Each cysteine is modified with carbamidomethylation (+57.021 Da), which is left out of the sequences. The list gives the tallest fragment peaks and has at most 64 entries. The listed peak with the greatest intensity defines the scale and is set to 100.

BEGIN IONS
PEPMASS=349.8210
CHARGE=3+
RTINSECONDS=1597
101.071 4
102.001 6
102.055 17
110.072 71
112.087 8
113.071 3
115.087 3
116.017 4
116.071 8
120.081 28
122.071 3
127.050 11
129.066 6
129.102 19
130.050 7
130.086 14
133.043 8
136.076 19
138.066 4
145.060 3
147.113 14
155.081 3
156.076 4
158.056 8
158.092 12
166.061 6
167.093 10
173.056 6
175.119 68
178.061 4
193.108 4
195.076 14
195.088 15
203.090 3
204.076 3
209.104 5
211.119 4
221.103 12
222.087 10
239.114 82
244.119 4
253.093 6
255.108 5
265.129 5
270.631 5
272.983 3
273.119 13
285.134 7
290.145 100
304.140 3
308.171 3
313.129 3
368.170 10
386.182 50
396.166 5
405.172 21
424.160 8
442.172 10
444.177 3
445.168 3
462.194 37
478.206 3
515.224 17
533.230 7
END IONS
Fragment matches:
  101.071 int. AG-CO
  102.055 imm E
  110.072 imm H
  112.087 imm R-NH3
  120.081 imm F
  129.066 int. AG
  145.060 int. GD-CO
  158.092 y1-NH3+
  173.056 int. GD
  175.119 y1+
  203.090 y3++
  211.119 a2+
  221.103 b2-H2O+
  239.114 b2+
  273.119 y2-NH3+
  285.134 int. HF
  290.145 y2+
  368.170 b3-H2O+
  386.182 b3+
  396.166 y7-H2O++
  405.172 y3+
  445.168 y4-NH3+
  462.194 y4+
  515.224 b4+
  533.230 y5+
Best match: THFEAGDDR 99%
PTMs: none
Molecular formula: C43H62N14O17
Monoisotopic mass: 1046.4417 Da
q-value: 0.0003
Precursor neutral mass: 1046.441 Da
Order not shown by the fragments: T1-H2

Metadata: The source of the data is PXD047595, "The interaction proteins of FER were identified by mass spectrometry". The sample comes from Arabidopsis thaliana. Experimental condition: genotype: FER-GFP transgenic; treatment: FER-GFP pull-down. Peptides were produced with trypsin as the protease. Spectra were acquired by HCD fragmentation; the instrument was Q Exactive Plus.